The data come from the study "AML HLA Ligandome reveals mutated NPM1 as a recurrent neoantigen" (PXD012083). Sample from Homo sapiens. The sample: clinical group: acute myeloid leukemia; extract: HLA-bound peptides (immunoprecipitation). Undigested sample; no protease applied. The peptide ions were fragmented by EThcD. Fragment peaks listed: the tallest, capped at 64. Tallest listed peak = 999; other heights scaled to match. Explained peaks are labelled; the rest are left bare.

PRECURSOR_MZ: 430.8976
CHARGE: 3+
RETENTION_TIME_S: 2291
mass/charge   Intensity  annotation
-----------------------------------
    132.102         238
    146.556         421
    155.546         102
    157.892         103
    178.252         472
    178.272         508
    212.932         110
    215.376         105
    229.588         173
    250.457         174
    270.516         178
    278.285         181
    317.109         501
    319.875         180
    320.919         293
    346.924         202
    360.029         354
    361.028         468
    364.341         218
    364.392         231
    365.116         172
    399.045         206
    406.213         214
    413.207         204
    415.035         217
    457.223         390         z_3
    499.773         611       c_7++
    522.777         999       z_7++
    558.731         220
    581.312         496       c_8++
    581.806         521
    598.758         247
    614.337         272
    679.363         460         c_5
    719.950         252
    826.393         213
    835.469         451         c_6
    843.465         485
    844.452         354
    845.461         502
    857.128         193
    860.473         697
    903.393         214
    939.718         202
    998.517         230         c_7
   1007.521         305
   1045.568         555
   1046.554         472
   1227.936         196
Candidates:
1. VMFQRRYYK (confidence 95%)
PTMs: none
Elemental formula: C60H91N17O13S
Precursor error: +0.5 ppm
Backbone bonds with an ion: 5 of 8
Source protein: Stearoyl-CoA desaturase (SCD, O00767)
Location: 211-219
Observed mass: 1289.671 Da
Order not shown by the fragments: V1-M2, F3-R5